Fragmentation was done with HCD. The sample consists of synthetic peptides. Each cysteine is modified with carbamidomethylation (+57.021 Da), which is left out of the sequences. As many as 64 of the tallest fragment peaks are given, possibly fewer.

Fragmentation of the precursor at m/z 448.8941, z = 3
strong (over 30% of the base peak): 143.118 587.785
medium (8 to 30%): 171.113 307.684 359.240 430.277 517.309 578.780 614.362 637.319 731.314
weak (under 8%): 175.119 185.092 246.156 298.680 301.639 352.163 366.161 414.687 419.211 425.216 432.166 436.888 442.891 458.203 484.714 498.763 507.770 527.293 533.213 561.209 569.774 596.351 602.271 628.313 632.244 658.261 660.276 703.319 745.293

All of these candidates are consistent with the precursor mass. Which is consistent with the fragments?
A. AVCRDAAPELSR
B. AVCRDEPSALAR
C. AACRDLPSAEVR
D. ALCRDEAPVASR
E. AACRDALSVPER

Option B.

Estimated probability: 0.99
Assigned peaks:
ion	m/z
a2	143.118
b2	171.113
y1	175.119
PS internal	185.092
y2	246.156
y6-H2O 2+	298.680
b5 2+	301.639
y6 2+	307.684
y3	359.240
b6 2+	366.161
b7 2+	414.687
y11 3+	425.216
y4	430.277
CRD internal	432.166
p-H2O 3+	442.891
b8 2+	458.203
b9-H2O 2+	484.714
y9-H2O 2+	498.763
y9 2+	507.770
y5	517.309
CRDE internal	561.209
y10-H2O 2+	578.780
y10 2+	587.785
y6-H2O	596.351
b5	602.271
y6	614.362
y11-H2O 2+	628.313
y11 2+	637.319
a6	703.319
b6	731.314